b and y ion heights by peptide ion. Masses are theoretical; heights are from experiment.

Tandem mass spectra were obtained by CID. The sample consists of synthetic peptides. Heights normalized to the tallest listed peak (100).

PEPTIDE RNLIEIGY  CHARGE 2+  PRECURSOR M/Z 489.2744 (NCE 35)
182.081 | 51 (y1)
239.103 | 62 (y2)
352.187 | 35 (y3)
370.227 | 5 (b6++)
384.235 | 8 (b3)
398.737 | 26 (b7++)
481.229 | 30 (y4)
497.319 | 24 (b4)
594.313 | 3 (y5)
626.362 | 48 (b5)
739.446 | 100 (b6)
796.468 | 80 (b7)

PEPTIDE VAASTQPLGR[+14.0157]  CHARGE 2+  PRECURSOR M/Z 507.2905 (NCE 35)
171.113 | 11 (b2)
189.135 | 7 (y1)
242.150 | 13 (b3)
246.156 | 10 (y2)
292.679 | 2 (y5++)
329.182 | 11 (b4)
343.203 | 4 (y6++)
359.240 | 2 (y3)
386.719 | 5 (y7++)
422.238 | 42 (y8++)
430.230 | 24 (b5)
456.293 | 100 (y4)
457.756 | 16 (y9++)
558.288 | 44 (b6)
584.352 | 31 (y5)
655.341 | 2 (b7)
685.399 | 17 (y6)
768.425 | 8 (b8)
772.431 | 25 (y7)
825.446 | 6 (b9)
843.468 | 33 (y8)

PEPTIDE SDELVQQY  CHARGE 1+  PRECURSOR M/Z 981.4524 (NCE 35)
310.140 | 3 (y2)
332.109 | 4 (b3)
438.198 | 30 (y3)
445.193 | 17 (b4)
537.267 | 11 (y4)
544.261 | 45 (b5)
650.351 | 7 (y5)
672.320 | 42 (b6)
779.393 | 5 (y6)
800.378 | 100 (b7)

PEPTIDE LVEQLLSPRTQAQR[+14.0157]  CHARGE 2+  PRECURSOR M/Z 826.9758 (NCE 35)
317.193 | 2 (y2)
342.202 | 3 (b3)
388.230 | 3 (y3)
435.749 | 7 (y7++)
470.261 | 13 (b4)
479.265 | 4 (y8++)
516.289 | 3 (y4)
535.807 | 3 (y9++)
569.335 | 3 (b10++)
583.345 | 17 (b5)
592.349 | 7 (y10++)
617.337 | 13 (y5)
633.364 | 2 (b11++)
656.378 | 100 (y11++)
668.883 | 2 (b12++)
696.429 | 9 (b6)
720.900 | 11 (y12++)
732.912 | 3 (b13++)
770.434 | 11 (y13++)
773.438 | 4 (y6)
783.461 | 9 (b7)
870.490 | 9 (y7)
957.522 | 6 (y8)
1036.615 | 11 (b9)
1070.607 | 5 (y9)
1137.663 | 3 (b10)
1183.691 | 1 (y10)
1265.721 | 5 (b11)
1336.758 | 6 (b12)
1464.817 | 34 (b13)

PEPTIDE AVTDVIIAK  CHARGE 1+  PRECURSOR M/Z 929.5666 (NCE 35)
331.234 | 19 (y3)
387.187 | 26 (b4)
444.318 | 24 (y4)
486.256 | 56 (b5)
543.386 | 34 (y5)
599.340 | 100 (b6)
658.413 | 6 (y6)
712.424 | 47 (b7)
759.461 | 13 (y7)
783.461 | 25 (b8)

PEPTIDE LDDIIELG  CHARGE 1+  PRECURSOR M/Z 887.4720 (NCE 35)
431.250 | 1 (y4)
457.229 | 4 (b4)
570.313 | 10 (b5)
659.361 | 2 (y6)
699.356 | 40 (b6)
774.388 | 2 (y7)
812.440 | 100 (b7)

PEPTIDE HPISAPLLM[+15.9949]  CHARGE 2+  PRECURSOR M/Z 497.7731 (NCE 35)
166.053 | 38 (y1)
235.119 | 3 (b2)
279.137 | 33 (y2)
348.203 | 3 (b3)
415.250 | 9 (b8++)
435.235 | 1 (b4)
489.274 | 50 (y4)
506.272 | 11 (b5)
560.311 | 1 (y5)
647.343 | 2 (y6)
716.409 | 37 (b7)
760.427 | 1 (y7)
829.493 | 100 (b8)

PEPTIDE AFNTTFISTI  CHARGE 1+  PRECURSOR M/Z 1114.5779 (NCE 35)
434.203 | 4 (b4)
535.251 | 7 (b5)
580.334 | 11 (y5)
681.382 | 7 (y6)
682.320 | 35 (b6)
782.429 | 4 (y7)
795.404 | 100 (b7)
882.436 | 78 (b8)
896.472 | 6 (y8)
983.483 | 72 (b9)
1043.541 | 4 (y9)

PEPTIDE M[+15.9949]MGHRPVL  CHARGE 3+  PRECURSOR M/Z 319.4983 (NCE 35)
132.102 | 5 (y1)
237.085 | 3 (b4++)
279.083 | 2 (b2)
311.195 | 2 (y5++)
328.223 | 3 (y3)
339.706 | 10 (y6++)
363.662 | 4 (b6++)
405.226 | 3 (y7++)
413.197 | 100 (b7++)
484.324 | 3 (y4)